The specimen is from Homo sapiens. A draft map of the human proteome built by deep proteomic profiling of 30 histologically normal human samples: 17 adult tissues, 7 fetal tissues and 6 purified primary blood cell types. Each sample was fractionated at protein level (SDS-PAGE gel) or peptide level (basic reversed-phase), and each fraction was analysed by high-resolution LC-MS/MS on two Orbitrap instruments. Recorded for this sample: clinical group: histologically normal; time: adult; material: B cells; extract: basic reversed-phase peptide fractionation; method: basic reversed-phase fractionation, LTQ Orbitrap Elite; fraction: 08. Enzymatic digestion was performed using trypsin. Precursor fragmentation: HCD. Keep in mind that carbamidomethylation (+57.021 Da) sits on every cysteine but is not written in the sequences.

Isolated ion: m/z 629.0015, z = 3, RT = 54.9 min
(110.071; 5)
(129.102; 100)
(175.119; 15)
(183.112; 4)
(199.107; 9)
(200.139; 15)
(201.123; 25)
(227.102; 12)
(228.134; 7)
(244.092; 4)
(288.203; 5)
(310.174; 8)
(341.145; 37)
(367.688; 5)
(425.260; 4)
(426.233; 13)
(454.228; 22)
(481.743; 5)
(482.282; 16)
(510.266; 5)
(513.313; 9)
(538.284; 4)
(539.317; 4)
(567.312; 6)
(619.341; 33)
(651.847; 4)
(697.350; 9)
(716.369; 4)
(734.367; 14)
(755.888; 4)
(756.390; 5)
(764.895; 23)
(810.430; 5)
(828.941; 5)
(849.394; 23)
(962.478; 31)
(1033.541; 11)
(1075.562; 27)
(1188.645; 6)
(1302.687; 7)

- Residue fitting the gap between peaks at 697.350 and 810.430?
  Delta = 113.080; match: leucine or isoleucine (L/I) (residue mass 113.084).

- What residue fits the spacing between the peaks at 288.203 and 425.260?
  The step is 137.057; histidine (H) has residue mass 137.059 and matches it.

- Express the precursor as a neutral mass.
  From (m/z − 1.00728) × 3 we get 1883.983 Da.

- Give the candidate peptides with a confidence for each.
  DLKPENILLDDHGHIR (high)

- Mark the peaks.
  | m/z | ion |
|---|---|
| 110.07 | Imm-H |
| 175.12 | y1 |
| 199.11 | int. PE-CO |
| 200.14 | int. NI-CO |
| 201.12 | a2 |
| 227.10 | int. PE |
| 228.13 | int. NI |
| 244.09 | int. EN |
| 288.20 | y2 |
| 310.17 | y5++ |
| 341.15 | int. PEN |
| 367.69 | y6++ |
| 425.26 | y3 |
| 454.23 | int. PENI |
| 481.74 | y8++ |
| 482.28 | y4 |
| 510.27 | y13+++ |
| 538.28 | y9++ |
| 567.31 | b10-H2O++ |
| 619.34 | y5 |
| 651.85 | y11++ |
| 697.35 | b6 |
| 716.37 | y12++ |
| 734.37 | y6 |
| 755.89 | y13-H2O++ |
| 756.39 | y13-H2O++ iso1 |
| 764.90 | y13++ |
| 810.43 | b7 |
| 828.94 | y14++ |
| 849.39 | y7 |
| 962.48 | y8 |
| 1075.56 | y9 |
| 1188.65 | y10 |
| 1302.69 | y11 |